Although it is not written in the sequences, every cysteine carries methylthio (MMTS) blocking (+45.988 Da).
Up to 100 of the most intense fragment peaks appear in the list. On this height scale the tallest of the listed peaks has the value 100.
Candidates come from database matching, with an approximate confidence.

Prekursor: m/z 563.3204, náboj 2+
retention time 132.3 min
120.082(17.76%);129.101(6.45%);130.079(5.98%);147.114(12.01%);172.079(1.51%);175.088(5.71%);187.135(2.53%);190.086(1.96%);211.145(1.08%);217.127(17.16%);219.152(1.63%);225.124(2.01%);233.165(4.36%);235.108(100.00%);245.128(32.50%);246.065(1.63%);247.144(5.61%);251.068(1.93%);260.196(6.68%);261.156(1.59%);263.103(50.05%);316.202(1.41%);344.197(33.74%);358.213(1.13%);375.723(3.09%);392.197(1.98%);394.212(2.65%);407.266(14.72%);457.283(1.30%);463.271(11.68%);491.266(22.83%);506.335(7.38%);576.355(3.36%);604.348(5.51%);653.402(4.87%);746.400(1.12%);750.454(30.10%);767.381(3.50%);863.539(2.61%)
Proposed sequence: DFIPFVFIK (weak); DFLPFVFIK (weak)
The I/L forms fit the peaks equally well.
Precursor neutral mass: 1124.626 Da
Interpreted peaks, assuming the first: imm. F 120.082, y1-H2O 129.101, y1 147.114, int IP 211.145, a2 235.108, int PF 245.128, int FV 247.144, y2 260.196, b2 263.103, int PFV 344.197, int FIP 358.213, int FVF 394.212, y3 407.266, int IPFV 457.283, int PFVF 491.266, y4 506.335, int PFVFI 604.348, y5 653.402, y6 750.454, y7 863.539

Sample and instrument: The sample is from Solanum tuberosum. Sample conditions: material: tuber tissue. Proteolysis was carried out with trypsin. The experiment used Q Exactive as its mass spectrometer.